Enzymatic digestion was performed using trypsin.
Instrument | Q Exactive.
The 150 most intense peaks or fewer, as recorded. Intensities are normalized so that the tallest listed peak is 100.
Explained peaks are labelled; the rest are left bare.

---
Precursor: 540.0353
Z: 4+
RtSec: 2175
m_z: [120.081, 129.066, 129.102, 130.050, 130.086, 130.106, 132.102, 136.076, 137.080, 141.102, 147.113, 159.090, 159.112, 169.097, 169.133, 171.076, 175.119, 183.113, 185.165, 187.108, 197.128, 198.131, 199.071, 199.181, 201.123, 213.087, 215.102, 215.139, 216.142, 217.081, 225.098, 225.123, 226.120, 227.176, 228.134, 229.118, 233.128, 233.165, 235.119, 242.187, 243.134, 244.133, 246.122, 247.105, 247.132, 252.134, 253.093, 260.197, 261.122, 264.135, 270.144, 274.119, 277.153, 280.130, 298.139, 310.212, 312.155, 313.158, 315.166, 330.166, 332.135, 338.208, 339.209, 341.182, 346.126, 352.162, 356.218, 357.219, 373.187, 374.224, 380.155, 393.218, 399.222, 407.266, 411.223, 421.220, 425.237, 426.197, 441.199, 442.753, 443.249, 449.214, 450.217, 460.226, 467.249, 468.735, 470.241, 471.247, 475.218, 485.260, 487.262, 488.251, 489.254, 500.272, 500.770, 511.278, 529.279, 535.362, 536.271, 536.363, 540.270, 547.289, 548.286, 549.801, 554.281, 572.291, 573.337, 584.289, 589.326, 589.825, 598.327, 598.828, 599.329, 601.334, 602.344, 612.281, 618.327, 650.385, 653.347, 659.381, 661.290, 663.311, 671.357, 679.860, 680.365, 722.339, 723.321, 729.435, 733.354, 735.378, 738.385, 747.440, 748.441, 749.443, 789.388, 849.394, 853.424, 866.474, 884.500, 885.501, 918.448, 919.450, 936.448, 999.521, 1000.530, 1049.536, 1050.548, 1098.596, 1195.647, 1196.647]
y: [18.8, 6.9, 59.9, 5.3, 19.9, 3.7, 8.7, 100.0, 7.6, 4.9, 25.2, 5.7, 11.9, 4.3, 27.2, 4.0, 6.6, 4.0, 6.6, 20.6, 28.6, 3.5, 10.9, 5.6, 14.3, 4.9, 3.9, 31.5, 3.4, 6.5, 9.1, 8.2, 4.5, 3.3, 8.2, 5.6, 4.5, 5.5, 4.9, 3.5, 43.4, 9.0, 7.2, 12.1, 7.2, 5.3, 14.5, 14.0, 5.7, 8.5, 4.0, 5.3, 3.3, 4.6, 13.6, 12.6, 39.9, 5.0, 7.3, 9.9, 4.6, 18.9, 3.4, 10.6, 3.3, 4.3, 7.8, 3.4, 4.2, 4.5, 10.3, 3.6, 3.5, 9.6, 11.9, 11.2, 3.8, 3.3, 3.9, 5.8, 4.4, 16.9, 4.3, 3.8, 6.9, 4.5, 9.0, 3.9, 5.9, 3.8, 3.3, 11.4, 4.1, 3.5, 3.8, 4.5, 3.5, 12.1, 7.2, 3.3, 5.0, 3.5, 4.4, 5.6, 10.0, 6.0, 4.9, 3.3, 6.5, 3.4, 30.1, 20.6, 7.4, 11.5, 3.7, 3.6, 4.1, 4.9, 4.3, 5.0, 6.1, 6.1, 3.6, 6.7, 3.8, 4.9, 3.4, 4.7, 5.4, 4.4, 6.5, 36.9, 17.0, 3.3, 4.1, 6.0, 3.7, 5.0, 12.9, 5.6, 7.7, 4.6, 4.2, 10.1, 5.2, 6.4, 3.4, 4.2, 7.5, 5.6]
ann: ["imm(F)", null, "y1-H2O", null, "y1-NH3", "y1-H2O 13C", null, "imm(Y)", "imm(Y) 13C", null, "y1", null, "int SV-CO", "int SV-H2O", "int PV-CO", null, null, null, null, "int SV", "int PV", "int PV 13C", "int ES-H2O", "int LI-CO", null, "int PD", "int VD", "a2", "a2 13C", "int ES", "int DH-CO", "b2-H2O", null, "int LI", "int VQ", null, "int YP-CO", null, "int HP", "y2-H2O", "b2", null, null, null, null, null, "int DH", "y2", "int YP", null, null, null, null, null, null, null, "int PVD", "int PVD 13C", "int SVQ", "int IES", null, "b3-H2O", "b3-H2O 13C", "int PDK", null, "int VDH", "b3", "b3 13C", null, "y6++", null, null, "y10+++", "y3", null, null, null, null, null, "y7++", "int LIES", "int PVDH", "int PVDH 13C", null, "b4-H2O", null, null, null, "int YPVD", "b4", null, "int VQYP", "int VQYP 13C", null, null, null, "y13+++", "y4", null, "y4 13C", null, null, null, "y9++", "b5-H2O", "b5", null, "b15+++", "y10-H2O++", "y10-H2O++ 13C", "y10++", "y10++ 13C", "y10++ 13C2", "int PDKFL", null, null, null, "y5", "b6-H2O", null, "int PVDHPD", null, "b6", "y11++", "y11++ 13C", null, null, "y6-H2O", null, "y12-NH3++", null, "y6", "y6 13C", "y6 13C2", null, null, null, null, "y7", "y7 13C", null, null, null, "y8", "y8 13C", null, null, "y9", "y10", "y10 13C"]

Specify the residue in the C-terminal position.
K, lysine.

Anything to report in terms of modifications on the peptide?
The answer is no.

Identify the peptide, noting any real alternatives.
ELIESVQYPVDHPDKFLK
Assignment confidence: secure

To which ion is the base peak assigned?
The peak at m/z 136.076 comes from imm(Y), that is, the immonium ion of tyrosine.